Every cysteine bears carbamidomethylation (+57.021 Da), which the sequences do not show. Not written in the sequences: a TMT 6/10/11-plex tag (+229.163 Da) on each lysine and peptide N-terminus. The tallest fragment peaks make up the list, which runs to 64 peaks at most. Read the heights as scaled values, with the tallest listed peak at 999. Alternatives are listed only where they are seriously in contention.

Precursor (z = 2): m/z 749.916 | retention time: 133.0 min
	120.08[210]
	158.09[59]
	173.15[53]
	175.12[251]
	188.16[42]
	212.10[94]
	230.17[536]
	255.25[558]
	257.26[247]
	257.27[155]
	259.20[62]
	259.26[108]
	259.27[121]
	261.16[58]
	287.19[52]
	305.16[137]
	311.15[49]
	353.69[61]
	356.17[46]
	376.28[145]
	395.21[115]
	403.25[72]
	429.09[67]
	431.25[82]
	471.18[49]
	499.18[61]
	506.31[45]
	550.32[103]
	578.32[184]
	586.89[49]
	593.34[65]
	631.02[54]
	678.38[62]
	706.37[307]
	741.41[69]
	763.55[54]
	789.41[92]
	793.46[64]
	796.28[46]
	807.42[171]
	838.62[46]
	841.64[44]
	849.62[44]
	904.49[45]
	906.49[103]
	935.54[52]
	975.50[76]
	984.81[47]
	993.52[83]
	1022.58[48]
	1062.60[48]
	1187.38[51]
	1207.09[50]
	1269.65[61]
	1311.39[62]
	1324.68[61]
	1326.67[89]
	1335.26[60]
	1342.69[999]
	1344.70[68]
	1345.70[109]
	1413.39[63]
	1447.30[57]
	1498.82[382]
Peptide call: GGSFQTVSALFR
Confidence: 0.99
Modifications: only the fixed ones | Calculated monoisotopic mass: 1497.8143 Da | Matched intensity: 44% | Measured neutral mass: 1497.817 Da
Peak identities:
imm. F 120.08
y1-NH3 158.09
y1 175.12
intact tag 230.17
a1 259.20
b1 287.19
y2-NH3 305.16
a3 403.25
b3 431.25
y4 506.31
a4 550.32
b4 578.32
y5 593.34
a5 678.38
b5 706.37
parent-NH3^2 741.41
b6-H2O 789.41
y7 793.46
b6 807.42
y8-NH3 904.49
b7 906.49
b8-H2O 975.50
b8 993.52
parent 1498.82

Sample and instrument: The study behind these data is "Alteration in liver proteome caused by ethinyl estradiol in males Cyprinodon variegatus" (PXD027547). The biological source of the sample is Cyprinodon variegatus. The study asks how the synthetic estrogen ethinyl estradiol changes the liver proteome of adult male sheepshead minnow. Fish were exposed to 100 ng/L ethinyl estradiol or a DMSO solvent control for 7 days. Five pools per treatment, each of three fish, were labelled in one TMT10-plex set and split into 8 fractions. Digest: trypsin. Acquisition instrument: LTQ Orbitrap Elite.